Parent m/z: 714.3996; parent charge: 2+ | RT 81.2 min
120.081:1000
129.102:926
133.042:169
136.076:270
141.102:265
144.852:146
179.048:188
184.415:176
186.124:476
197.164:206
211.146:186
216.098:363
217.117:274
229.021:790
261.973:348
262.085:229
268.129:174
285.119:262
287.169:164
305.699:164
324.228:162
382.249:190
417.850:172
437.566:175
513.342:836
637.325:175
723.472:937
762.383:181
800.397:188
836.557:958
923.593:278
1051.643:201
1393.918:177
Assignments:
217.12  y2 +TP
186.12  b2 +GK
287.17  b3 +T
513.34  b5 +II
305.70  b6++ +P
723.47  b7 +L
836.56  b8 +I
923.59  b9 +S
1051.64  b10 +Q
800.40  y7-H2O
382.25  b4-H2O
216.10  internal SQ
262.09  internal C(cam)T
324.23  internal IIP
133.04  immonium C(cam)
Peptide: GKTIIPLISQC(cam)TP
Posterior probability: 65%
Lower-ranked matches: (cam)-KTIIPLISQC(cam)TP [20%]
More than one sequence is compatible with the scan.

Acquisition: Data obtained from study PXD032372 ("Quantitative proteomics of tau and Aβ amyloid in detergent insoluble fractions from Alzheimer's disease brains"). Origin (species): Homo sapiens. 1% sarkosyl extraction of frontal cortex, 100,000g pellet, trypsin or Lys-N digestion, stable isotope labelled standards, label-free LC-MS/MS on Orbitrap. Conditions of this sample: material: frontal cortex; clinical group: Alzheimer's disease. Protease used: Lys-N. Note that the data were acquired on Orbitrap Eclipse with HCD fragmentation.